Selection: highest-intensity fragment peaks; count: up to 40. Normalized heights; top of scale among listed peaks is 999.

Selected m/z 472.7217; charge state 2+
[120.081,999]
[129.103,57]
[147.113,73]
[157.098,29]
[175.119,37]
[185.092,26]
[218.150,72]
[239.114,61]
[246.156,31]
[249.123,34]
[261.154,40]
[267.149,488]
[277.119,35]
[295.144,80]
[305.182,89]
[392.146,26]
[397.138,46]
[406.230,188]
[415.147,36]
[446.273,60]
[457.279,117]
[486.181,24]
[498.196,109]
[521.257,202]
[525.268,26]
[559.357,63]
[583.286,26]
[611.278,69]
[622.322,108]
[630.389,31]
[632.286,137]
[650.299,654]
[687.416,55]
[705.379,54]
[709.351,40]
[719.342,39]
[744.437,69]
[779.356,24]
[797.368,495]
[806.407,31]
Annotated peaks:
y1 147.113
y2 218.150
y3 305.182
y4 406.230
y5 521.257
y6 650.299
y7 797.368
b2 295.144
y1-H2O 129.103
y6-H2O 632.286
y7-H2O 779.356
a2 267.149
internal FE-CO 249.123
internal FE 277.119
internal FED 392.146
imm F 120.081
Match: FFEDTSAK
Confidence: 0.99
Monoisotopic mass: 943.4287 Da
Error: +0.1 ppm
Backbone bonds with an ion: 7 of 7
Source protein: DNA repair protein complementing XP-C cells homolog (LOC113508369, A0A7E5X1V4)
Position in protein: 669-676
Species: Trichoplusia ni
Observed mass: 943.429 Da
Residues the ladder does not order: none

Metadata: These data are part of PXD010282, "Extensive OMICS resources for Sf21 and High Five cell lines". Organisms in this study: Spodoptera frugiperda and Trichoplusia ni. Recorded for this sample: strain: High Five; material: cells; extract: tryptic peptides, high pH reversed-phase prefractionated; method: MaxQuant Andromeda peak list, HCD FTMS. Cleaved with trypsin. Peaks come from MaxQuant's processed lists, in which most multiply charged fragments are given as 1+.